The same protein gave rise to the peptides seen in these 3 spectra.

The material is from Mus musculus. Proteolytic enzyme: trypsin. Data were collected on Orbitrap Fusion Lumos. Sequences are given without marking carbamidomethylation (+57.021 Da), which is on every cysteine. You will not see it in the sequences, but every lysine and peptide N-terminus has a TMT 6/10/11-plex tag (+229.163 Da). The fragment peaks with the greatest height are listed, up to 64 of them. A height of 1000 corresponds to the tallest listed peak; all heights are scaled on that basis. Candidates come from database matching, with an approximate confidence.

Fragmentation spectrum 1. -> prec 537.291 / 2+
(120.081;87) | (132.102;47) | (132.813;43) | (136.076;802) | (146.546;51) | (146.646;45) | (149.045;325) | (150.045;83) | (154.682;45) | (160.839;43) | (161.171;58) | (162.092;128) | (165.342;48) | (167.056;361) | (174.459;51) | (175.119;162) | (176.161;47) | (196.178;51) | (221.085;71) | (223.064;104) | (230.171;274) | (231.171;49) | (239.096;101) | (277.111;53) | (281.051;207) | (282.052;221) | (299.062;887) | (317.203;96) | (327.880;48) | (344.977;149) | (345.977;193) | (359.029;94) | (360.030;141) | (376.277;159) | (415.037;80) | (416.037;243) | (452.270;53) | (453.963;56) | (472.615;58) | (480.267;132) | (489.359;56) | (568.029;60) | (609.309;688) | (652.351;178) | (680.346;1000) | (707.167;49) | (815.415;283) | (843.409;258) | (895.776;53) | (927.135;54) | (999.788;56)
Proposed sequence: SYEAYVL - 98%
Matched peaks:
132.102 → y1
136.076 → Imm-Y
230.171 → tag ion
231.171 → y2
317.203 → b1
452.270 → a2
480.267 → b2
609.309 → b3
652.351 → a4
680.346 → b4
815.415 → a5
843.409 → b5

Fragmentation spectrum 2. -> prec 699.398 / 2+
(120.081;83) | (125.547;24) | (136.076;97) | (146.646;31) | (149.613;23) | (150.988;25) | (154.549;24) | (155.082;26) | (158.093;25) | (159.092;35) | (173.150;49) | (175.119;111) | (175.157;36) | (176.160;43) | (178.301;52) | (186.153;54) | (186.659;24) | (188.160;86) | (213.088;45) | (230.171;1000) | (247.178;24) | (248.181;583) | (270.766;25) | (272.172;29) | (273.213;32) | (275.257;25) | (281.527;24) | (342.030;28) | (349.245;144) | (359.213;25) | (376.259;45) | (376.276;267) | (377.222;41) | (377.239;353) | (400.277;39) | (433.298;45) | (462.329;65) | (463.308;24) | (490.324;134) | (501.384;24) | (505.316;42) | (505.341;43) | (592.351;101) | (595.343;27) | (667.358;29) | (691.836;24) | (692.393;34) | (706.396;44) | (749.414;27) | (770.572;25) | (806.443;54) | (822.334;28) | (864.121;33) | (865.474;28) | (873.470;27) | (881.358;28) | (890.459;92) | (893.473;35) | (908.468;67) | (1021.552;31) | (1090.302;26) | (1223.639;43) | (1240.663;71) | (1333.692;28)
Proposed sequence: FIW[Oxidation]NSEK - 90%
Matched peaks:
120.081 → Imm-F
159.092 → Imm-W
230.171 → tag ion
349.245 → a1
376.276 → y1
377.239 → b1
462.329 → a2
490.324 → b2
505.316 → y2
592.351 → y3
692.393 → b3
706.396 → y4
806.443 → b4
865.474 → a5
890.459 → y5-H2O
893.473 → b5
908.468 → y5
1021.552 → y6

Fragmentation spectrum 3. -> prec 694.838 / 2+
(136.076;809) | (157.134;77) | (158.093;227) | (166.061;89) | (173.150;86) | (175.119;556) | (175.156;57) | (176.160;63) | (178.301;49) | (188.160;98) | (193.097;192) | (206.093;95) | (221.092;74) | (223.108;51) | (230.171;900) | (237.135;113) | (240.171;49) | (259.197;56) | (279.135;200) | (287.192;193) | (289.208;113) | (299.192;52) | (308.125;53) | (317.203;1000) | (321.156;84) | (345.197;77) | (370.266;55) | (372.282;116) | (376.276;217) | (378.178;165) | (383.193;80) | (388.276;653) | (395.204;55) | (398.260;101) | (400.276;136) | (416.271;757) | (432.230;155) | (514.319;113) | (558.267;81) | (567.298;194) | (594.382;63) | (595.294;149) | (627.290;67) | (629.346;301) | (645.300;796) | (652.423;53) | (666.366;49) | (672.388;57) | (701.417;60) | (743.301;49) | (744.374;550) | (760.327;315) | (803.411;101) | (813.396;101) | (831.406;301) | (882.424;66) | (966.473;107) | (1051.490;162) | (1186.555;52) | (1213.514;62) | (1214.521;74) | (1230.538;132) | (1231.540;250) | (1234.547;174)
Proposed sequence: GLNDDSYGYR - 99%
Matched peaks:
136.076 → Imm-Y
158.093 → y1-NH3
175.119 → y1
193.097 → internal YG-CO
221.092 → internal YG
230.171 → tag ion
259.197 → a1
287.192 → b1
308.125 → internal SYG
321.156 → y2-NH3
372.282 → a2
378.178 → y3-NH3
395.204 → y3
400.276 → b2
514.319 → b3
558.267 → y4
627.290 → y5-H2O
629.346 → b4
645.300 → y5
743.301 → y6-NH3
744.374 → b5
760.327 → y6
803.411 → a6
813.396 → b6-H2O
831.406 → b6
1051.490 → b8

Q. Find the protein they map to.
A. Sodium/potassium-transporting ATPase subunit beta-1 (Atp1b1, P14094).

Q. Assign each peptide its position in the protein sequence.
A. FIWNSEK (15-21), SYEAYVL (97-103), GLNDDSYGYR (161-170).

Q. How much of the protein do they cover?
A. 24/304 residues (8%).